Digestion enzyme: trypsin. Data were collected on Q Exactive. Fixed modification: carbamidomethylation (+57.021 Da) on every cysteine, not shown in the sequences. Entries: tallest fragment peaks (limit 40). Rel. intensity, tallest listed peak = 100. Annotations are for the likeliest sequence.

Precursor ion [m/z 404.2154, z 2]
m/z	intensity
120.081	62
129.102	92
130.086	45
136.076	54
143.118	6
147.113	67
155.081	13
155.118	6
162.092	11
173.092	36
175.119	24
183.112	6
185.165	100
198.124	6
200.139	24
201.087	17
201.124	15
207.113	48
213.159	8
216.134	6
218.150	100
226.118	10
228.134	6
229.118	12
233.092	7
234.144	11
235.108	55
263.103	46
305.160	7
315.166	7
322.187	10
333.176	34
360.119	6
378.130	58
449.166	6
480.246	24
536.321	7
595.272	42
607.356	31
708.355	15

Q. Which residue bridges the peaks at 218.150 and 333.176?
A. That is a gap of 115.026, so it matches aspartate (D) (residue mass 115.027).

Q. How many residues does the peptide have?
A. 7 amino acid residues.

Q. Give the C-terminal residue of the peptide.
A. That is lysine (K).

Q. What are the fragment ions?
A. 120.081 (imm(F)) | 129.102 (y1-H2O) | 130.086 (y1-NH3) | 147.113 (y1) | 185.165 (a2) | 200.139 (y2-H2O) | 201.124 (y2-NH3) | 213.159 (b2) | 218.150 (y2) | 229.118 (ID internal) | 235.108 (DF-CO internal) | 263.103 (DF internal) | 315.166 (y3-H2O) | 333.176 (y3) | 378.130 (DFD internal) | 449.166 (DFDA internal) | 480.246 (y4) | 595.272 (y5) | 708.355 (y6)

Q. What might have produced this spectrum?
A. VIDFDAK (99%)

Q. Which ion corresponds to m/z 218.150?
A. The identity of the m/z 218.150 peak is y2: the last 2 residues (AK), charge 1+.

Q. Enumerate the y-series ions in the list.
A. y1, y2, y3, y4, y5 and y6.

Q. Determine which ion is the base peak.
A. mz=218.150; ion=y2; description=the last 2 residues (AK), charge 1+